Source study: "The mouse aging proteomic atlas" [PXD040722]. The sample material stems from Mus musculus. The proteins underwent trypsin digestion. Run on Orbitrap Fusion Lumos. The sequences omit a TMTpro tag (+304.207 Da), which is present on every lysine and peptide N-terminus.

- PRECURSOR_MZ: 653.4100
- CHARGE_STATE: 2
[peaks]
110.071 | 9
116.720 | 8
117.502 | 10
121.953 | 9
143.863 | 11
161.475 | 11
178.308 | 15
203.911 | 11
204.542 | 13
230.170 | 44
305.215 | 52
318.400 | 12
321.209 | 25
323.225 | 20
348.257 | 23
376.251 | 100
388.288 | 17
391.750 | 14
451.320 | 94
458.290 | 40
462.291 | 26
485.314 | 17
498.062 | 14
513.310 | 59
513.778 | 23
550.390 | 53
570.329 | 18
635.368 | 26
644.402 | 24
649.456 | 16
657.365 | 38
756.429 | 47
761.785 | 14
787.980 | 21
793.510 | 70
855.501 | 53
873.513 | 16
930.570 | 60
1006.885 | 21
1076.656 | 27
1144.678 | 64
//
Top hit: AHGSVVK
Match confidence: secure
Elemental formula: C46[13C]14H102N12[15N]4O15 | Monoisotopic mass: 1304.8062 Da | Mass error: -0.5 ppm | Intensity explained: 59% | Bond coverage: 6 of 6 | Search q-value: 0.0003 | Taxon: Mus musculus | Measured neutral mass: 1304.805 Da | Residues whose order the peaks leave open: none
What each peak is: 451.320 (y1+ +K); 550.390 (y2+ +V); 649.456 (y3+ +V); 793.510 (y5+ +GS); 930.570 (y6+ +H); 376.251 (b1+ +A); 513.310 (b2+ +H); 570.329 (b3+ +G); 657.365 (b4+ +S); 756.429 (b5+ +V); 855.501 (b6+ +V); 348.257 (a1+); 485.314 (a2+); 644.402 (precursor-H2O++); 110.071 (imm(H)); 305.215 (whole tag)